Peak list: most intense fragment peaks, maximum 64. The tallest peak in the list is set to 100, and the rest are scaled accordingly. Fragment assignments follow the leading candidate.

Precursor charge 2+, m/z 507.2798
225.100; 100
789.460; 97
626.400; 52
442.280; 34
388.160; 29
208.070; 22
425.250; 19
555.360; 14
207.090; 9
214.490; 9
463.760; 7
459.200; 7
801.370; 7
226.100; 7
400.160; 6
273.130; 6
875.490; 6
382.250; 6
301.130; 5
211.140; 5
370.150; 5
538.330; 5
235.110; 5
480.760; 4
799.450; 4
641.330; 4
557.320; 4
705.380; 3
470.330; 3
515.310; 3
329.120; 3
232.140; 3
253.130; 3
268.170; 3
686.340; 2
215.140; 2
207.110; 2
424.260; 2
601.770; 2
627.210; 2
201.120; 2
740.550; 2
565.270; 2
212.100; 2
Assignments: y2 = 232.140, y4 = 442.280, y5 = 555.360, y6 = 626.400, y7 = 789.460, y8^2 = 463.760, b2 = 225.100, b3 = 388.160, b4 = 459.200, y4-NH3 = 425.250, y5-NH3 = 538.330, b2-H2O = 207.090, b3-H2O = 370.150, internal HY = 301.130
Best match: SHYALPLGR
P(correct): 99%
Lower-ranked matches: none found
Modified residues: none | Molecular formula: C46H72N14O12 | Bonds covered: 6 of 8 | Precursor neutral mass: 1012.545 Da | Termini: one end was not made by the enzyme

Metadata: Source species: Rattus norvegicus. Peptides were generated by digestion with trypsin. Recorded on Q Exactive HF-X.